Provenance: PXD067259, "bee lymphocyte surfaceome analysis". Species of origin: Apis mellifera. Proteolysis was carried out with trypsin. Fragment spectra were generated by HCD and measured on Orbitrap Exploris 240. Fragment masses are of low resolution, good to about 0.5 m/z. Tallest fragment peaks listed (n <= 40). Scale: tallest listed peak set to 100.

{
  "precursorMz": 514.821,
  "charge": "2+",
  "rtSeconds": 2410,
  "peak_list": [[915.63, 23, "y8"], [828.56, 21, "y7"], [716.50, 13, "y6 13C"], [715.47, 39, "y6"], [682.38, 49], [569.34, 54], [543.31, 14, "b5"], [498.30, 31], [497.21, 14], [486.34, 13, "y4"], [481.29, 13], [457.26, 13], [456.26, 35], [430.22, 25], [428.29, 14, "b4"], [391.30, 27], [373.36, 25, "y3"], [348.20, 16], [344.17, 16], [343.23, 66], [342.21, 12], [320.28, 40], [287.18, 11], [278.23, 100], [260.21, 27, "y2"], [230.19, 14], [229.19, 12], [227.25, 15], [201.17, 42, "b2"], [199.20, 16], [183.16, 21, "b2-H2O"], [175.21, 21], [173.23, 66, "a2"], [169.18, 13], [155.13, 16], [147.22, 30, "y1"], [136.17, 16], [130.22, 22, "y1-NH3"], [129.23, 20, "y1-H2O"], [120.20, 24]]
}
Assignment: LSINDIIIK
Reliability: 99%
Modifications: none
Molecular formula: C47H85N11O14
From protein: Acetyltransferase component of pyruvate dehydrogenase complex (LOC100576646, A0A7M7MQF4)
Location: 330-338
Organism: Apis mellifera
Order not fixed by the main ion series: none